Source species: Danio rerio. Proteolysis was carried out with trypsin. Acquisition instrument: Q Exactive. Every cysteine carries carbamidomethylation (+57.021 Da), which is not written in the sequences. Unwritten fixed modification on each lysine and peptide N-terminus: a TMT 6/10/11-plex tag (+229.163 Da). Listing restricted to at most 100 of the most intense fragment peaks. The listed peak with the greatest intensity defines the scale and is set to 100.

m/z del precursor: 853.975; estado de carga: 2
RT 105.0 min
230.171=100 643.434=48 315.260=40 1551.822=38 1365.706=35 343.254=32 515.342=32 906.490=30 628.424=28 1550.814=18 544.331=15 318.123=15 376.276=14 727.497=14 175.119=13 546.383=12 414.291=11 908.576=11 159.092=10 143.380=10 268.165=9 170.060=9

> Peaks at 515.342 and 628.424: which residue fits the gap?
The spacing comes out at 113.082. That corresponds to leucine or isoleucine (L/I), residue mass 113.084.

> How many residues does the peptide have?
13 residues long.

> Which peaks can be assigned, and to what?
175.12 = y1, 343.25 = b1, 414.29 = b2, 515.34 = b3, 628.42 = b4, 727.50 = b5, 318.12 = y2-17, 315.26 = a1, 230.17 = whole tag

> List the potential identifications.
LATLVTMTQALCR, probability 99%
Probably co-isolated: NTVFTNVGETSDGGVWWEGLEPPAPGIK (4+, m/z 854.69): 376.28 = y1, 544.33 = b3, 546.38 = y3, 643.43 = y4, 906.49 = b6, 908.58 = y7